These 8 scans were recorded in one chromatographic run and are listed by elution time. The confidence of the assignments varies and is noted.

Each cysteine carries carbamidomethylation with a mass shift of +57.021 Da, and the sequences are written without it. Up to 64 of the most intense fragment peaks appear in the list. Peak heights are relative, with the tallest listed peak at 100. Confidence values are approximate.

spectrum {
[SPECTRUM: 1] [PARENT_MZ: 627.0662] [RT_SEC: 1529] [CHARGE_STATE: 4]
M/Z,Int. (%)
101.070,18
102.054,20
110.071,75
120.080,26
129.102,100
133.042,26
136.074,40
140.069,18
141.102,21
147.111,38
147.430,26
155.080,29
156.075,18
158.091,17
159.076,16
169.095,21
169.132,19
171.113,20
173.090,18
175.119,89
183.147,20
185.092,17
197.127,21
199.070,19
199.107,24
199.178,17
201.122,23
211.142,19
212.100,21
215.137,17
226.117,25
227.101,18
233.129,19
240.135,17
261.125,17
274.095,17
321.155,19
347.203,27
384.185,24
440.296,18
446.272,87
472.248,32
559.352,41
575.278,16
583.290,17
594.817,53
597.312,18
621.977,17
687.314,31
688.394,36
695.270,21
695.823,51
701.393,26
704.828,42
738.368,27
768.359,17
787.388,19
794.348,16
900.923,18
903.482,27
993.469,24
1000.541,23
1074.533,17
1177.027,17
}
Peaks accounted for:
* 175.119 = y1 +R
* 347.203 = y3 +AT
* 446.272 = y4 +V
* 559.352 = y5 +I
* 688.394 = y6 +E
* 903.482 = y9 +GSA
* 1000.541 = y10 +P
* 695.270 = b7
* 794.348 = b8 +V
* 575.278 = b12^2
* 704.828 = b15^2 +ATS
* 158.091 = y1-NH3
* 695.823 = b15-H2O^2
* 900.923 = b20-NH3^2
* 101.070 = a2
* 102.054 = imm E
* 110.071 = imm H
Leading candidate: AGHDQEGVGAARATSPPGSAEIVATR (90%)
Calculated monoisotopic mass: 2504.2368 Da; Precursor neutral mass: 2504.236 Da

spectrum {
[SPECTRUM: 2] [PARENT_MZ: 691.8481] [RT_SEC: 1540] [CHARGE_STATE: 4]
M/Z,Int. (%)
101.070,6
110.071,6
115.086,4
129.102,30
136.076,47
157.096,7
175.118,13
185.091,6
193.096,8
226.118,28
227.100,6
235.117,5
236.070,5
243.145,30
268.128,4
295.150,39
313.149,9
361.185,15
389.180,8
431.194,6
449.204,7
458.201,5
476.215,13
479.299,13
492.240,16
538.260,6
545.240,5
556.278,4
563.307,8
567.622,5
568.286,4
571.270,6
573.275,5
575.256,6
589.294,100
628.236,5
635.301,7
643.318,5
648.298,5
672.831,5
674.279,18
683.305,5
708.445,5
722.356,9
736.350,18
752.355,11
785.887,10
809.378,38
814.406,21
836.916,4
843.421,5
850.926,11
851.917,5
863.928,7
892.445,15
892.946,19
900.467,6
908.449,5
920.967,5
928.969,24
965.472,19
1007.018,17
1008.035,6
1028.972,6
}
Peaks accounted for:
* 175.118 = y1 +R
* 492.240 = y4 +STE
* 589.294 = y5 +P
* 295.150 = y5^2
* 752.355 = y6 +Y
* 809.378 = y7 +G
* 908.449 = y8 +V
* 965.472 = y9 +G
* 1028.972 = y19^2
* 708.445 = b7
* 850.926 = b16^2
* 567.622 = b16^3
* 900.467 = b17^2 +V
* 928.969 = b18^2 +G
* 1007.018 = b20^2 +VG
* 129.102 = int GV-CO
* 157.096 = int GV
* 185.091 = int PS
* 449.204 = int YPST
* 479.299 = int PPGVK
* 110.071 = imm H
* 136.076 = imm Y
Leading candidate: KTPPGVKPPESHVCGEVGVGYPSTER (90%)
Calculated monoisotopic mass: 2763.3650 Da; Precursor neutral mass: 2763.363 Da

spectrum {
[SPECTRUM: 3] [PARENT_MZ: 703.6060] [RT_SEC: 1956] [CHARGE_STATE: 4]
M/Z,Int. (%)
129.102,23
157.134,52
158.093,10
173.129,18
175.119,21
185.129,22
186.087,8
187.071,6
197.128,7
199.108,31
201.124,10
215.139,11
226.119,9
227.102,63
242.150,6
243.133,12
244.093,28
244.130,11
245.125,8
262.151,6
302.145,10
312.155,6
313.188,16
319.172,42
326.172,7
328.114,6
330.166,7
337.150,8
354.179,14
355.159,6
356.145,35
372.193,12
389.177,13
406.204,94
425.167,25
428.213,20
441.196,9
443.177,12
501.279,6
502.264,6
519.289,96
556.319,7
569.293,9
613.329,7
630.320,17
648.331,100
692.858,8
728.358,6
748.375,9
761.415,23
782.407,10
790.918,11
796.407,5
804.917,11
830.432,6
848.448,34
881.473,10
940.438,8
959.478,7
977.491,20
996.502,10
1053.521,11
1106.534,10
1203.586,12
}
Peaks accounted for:
* 175.119 = y1 +R
* 262.151 = y2 +S
* 319.172 = y3 +G
* 406.204 = y4 +S
* 519.289 = y5 +L
* 648.331 = y6 +E
* 761.415 = y7 +L
* 848.448 = y8 +S
* 977.491 = y9 +E
* 1106.534 = y10 +E
* 1203.586 = y11 +P
* 185.129 = b2 +AL
* 313.188 = b3 +Q
* 428.213 = b4 +D
* 782.407 = b7 +KPE
* 881.473 = b8 +V
* 996.502 = b9 +D
* 748.375 = b14^2
* 804.917 = b15^2 +L
* 569.293 = b16^3 +P
* 158.093 = y1-NH3
* 245.125 = y2-NH3
* 302.145 = y3-NH3
* 389.177 = y4-NH3
* 501.279 = y5-H2O
* 502.264 = y5-NH3
* 630.320 = y6-H2O
* 830.432 = y8-H2O
* 959.478 = y9-H2O
* 796.407 = b15-NH3^2
* 157.134 = a2
* 173.129 = int SL-CO
* 186.087 = int GQ
* 187.071 = int GE
* 199.108 = int PE-CO
* 201.124 = int SL
* 215.139 = int LE-CO
* 227.102 = int PE
* 242.150 = int LQ
* 243.133 = int LE
* 244.093 = int QD
* 244.130 = int DK
* 312.155 = int ESL-H2O
* 326.172 = int PEV
* 330.166 = int ESL
* 356.145 = int PEE
* 441.196 = int PEVD
* 443.177 = int PEES
Leading candidate: ALQDKPEVDKGEGQLPEESLELSGSR (99%)
Calculated monoisotopic mass: 2810.3934 Da; Precursor neutral mass: 2810.395 Da

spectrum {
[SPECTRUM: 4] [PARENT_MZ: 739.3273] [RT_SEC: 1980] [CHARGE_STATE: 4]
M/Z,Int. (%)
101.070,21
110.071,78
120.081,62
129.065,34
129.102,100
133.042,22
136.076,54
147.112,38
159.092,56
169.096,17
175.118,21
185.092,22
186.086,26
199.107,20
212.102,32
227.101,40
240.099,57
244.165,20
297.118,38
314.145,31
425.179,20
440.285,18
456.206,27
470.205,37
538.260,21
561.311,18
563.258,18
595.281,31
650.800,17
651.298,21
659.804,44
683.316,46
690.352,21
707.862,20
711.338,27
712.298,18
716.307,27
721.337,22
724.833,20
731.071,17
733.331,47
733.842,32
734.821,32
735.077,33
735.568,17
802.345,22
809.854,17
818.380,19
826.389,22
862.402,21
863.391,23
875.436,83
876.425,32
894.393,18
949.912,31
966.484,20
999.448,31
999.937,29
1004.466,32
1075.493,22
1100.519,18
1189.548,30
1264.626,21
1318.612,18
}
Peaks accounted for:
* 147.112 = y1 +K
* 561.311 = y6
* 690.352 = y7 +E
* 875.436 = y9 +GQ
* 1004.466 = y10 +E
* 1075.493 = y11 +A
* 538.260 = y11^2
* 1189.548 = y12 +N
* 595.281 = y12^2
* 1318.612 = y13 +E
* 659.804 = y13^2
* 826.389 = y15^2 +WF
* 949.912 = y17^2 +SC
* 999.448 = y18^2 +V
* 314.145 = b3 +QQG
* 733.331 = b6 +QQY
* 129.102 = y1-H2O
* 650.800 = y13-H2O^2
* 651.298 = y13-NH3^2
* 724.833 = y14-NH3^2
* 240.099 = b2-NH3
* 297.118 = b3-NH3
* 425.179 = b4-NH3
* 716.307 = b6-NH3
* 802.345 = b7-H2O
* 470.205 = b8-H2O^2
* 563.258 = b10-H2O^2
* 809.854 = b13-H2O^2
* 101.070 = a1
* 734.821 = p-H2O^4
* 735.077 = p-NH3^4
* 186.086 = int QG
* 110.071 = imm H
* 120.081 = imm F
* 133.042 = imm C(cam)
* 136.076 = imm Y
* 159.092 = imm W
Leading candidate: QQGQQYSHVSCWFENAEGQERGGGSK (99%)
Calculated monoisotopic mass: 2953.2798 Da; Precursor neutral mass: 2953.280 Da

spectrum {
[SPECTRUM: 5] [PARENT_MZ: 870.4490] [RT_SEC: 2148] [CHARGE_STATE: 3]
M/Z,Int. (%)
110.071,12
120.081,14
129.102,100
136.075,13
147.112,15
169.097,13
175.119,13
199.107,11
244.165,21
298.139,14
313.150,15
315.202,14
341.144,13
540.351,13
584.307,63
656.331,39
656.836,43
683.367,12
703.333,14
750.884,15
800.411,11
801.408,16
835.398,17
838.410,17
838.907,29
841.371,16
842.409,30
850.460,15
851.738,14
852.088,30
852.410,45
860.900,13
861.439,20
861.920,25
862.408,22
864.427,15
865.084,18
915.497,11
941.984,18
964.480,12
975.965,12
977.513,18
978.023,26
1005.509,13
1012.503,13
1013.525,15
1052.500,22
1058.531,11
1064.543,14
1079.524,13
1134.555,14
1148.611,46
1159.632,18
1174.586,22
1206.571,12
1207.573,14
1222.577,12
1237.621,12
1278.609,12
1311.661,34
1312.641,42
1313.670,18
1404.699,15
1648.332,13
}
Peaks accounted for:
* 147.112 = y1 +K
* 244.165 = y2 +P
* 584.307 = y5 +PEN
* 683.367 = y6 +V
* 1174.586 = y10
* 977.513 = y18^2
* 1064.543 = y20^2 +SS
* 656.331 = b8
* 1013.525 = b21^2
* 129.102 = y1-H2O
* 1012.503 = y19-NH3^2
* 315.202 = int SKV
* 341.144 = int PEN
* 120.081 = imm F
* 978.023 = y18^2 13C
Leading candidate: AGGKPASSPGTPLSKVDFQTVPENPK (90%)
Calculated monoisotopic mass: 2608.3497 Da; Precursor neutral mass: 2608.325 Da

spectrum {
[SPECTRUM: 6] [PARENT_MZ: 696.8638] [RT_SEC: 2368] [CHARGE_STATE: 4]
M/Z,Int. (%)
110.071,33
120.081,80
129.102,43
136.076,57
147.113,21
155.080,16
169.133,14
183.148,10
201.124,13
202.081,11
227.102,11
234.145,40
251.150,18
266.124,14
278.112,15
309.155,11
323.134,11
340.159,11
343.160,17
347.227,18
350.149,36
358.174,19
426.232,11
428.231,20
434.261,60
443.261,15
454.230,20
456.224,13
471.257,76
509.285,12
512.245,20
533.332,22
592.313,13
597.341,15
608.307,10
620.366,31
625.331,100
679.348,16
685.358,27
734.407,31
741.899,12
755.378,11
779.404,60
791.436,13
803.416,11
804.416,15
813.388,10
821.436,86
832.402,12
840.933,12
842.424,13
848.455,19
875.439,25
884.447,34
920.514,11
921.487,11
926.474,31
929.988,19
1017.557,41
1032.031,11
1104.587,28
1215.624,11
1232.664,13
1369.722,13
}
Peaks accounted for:
* 147.113 = y1 +K
* 234.145 = y2 +S
* 347.227 = y3 +L
* 434.261 = y4 +S
* 533.332 = y5 +V
* 620.366 = y6 +S
* 734.407 = y7 +N
* 821.436 = y8 +S
* 920.514 = y9 +V
* 1017.557 = y10 +P
* 509.285 = y10^2
* 1104.587 = y11 +S
* 1369.722 = y13 +HQ
* 685.358 = y13^2
* 741.899 = y14^2 +I
* 791.436 = y15^2 +V
* 848.455 = y16^2 +N
* 929.988 = y17^2 +Y
* 1032.031 = y19^2 +GF
* 358.174 = b3 +KND
* 471.257 = b4 +I
* 625.331 = b6 +PG
* 779.404 = b8 +PG
* 926.474 = b9 +F
* 840.933 = b15^2
* 884.447 = b16^2 +S
* 129.102 = y1-H2O
* 803.416 = y8-H2O
* 804.416 = y8-NH3
* 1215.624 = y12-NH3
* 340.159 = b3-H2O
* 454.230 = b4-NH3
* 608.307 = b6-NH3
* 875.439 = b16-H2O^2
* 443.261 = a4
* 155.080 = int PG
* 201.124 = int SL
* 202.081 = int SN
* 251.150 = int IH
* 266.124 = int HQ
* 278.112 = int YN
* 309.155 = int PGPG
* 343.160 = int NDI
* 456.224 = int PGPGF
* 110.071 = imm H
* 120.081 = imm F
* 136.076 = imm Y
Leading candidate: KNDIPGPGFYNVIHQSPVSNSVSLSK (99%)
Calculated monoisotopic mass: 2783.4242 Da; Precursor neutral mass: 2783.426 Da

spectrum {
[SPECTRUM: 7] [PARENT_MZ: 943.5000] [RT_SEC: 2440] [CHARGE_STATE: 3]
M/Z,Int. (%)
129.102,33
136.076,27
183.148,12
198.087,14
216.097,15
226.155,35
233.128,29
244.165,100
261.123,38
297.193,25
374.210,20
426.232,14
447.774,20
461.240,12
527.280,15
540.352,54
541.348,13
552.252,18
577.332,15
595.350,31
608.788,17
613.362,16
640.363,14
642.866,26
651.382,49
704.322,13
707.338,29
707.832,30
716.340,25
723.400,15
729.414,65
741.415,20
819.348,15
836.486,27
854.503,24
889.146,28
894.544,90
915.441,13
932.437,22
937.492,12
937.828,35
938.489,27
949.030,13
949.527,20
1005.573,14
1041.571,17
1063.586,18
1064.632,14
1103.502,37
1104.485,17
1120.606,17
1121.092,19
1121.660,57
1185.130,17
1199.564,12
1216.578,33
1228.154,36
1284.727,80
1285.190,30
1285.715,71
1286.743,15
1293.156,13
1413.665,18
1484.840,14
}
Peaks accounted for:
* 244.165 = y2 +PK
* 540.352 = y5 +PAK
* 894.544 = y8 +PKE
* 447.774 = y8^2
* 1064.632 = y10 +GL
* 1121.660 = y11 +G
* 1284.727 = y12 +Y
* 642.866 = y12^2
* 1484.840 = y14 +SI
* 949.030 = y18^2
* 1005.573 = y19^2 +I
* 1120.606 = y21^2 +DD
* 1228.154 = y23^2 +SQ
* 889.146 = y25^3 +PL
* 261.123 = b2 +YP
* 374.210 = b3 +L
* 461.240 = b4 +S
* 704.322 = b6 +QD
* 819.348 = b7 +D
* 932.437 = b8 +I
* 1103.502 = b10 +NG
* 1216.578 = b11 +I
* 1293.156 = b24^2
* 129.102 = y1-H2O
* 226.155 = y2-H2O
* 651.382 = y6-H2O
* 854.503 = y16-H2O^2
* 1199.564 = b11-NH3
* 1413.665 = b13-H2O
* 233.128 = a2
* 937.492 = p-H2O^3
* 937.828 = p-NH3^3
* 198.087 = int SQ-H2O
* 216.097 = int SQ
* 297.193 = int PAK
* 426.232 = int PLSQ
* 136.076 = imm Y
* 949.527 = y18^2 13C
Leading candidate: YPLSQDDINGIQSIYGGLPKEPAKPK (80%); or PYLSQDDINGIQSIYGGLPKEPAKPK (15%)
The peaks leave doubt about the order of one residue pair.
Precursor neutral mass: 2827.478 Da

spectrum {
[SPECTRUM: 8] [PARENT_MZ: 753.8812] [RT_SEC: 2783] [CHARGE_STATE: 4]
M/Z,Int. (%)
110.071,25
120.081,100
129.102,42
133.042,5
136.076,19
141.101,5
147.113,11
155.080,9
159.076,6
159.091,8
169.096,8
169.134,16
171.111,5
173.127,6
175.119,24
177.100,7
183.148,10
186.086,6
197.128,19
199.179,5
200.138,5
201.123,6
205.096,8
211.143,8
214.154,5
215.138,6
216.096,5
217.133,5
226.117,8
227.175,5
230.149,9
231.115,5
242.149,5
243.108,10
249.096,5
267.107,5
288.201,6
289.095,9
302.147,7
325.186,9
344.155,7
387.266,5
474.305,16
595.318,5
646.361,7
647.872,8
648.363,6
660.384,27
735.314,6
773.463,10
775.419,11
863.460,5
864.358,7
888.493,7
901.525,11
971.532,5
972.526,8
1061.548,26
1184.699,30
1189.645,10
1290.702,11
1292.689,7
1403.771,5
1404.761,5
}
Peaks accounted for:
* 175.119 = y1 +R
* 387.266 = y3 +IV
* 474.305 = y4 +S
* 660.384 = y5 +W
* 773.463 = y6 +I
* 901.525 = y7 +Q
* 1061.548 = y8 +C
* 1189.645 = y9 +K
* 595.318 = y9^2
* 1290.702 = y10 +T
* 1403.771 = y11 +L
* 205.096 = b2 +FG
* 735.314 = b6
* 864.358 = b7-H2O
* 177.100 = a2
* 159.076 = int GT
* 173.127 = int SI-CO
* 186.086 = int GQ
* 197.128 = int LT-H2O
* 199.179 = int LL-CO
* 201.123 = int SI
* 214.154 = int QL-CO
* 215.138 = int LT
* 216.096 = int TGG
* 227.175 = int LL
* 230.149 = int TK
* 242.149 = int QL
* 243.108 = int GGQ
* 249.096 = int EH-H2O
* 267.107 = int EH
* 289.095 = int CQ
* 344.155 = int TGGQ
* 110.071 = imm H
* 120.081 = imm F
* 133.042 = imm C(cam)
* 136.076 = imm Y
* 159.091 = imm W
Leading candidate: FGTYEHFEAATGGQLLTKCQIWSIVR (90%)
Calculated monoisotopic mass: 3011.4964 Da; Precursor neutral mass: 3011.496 Da

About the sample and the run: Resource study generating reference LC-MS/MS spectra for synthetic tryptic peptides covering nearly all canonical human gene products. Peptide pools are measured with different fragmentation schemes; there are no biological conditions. Conditions of this sample: run type: standard. Fragmentation | HCD. These are synthetic peptides, not a digest.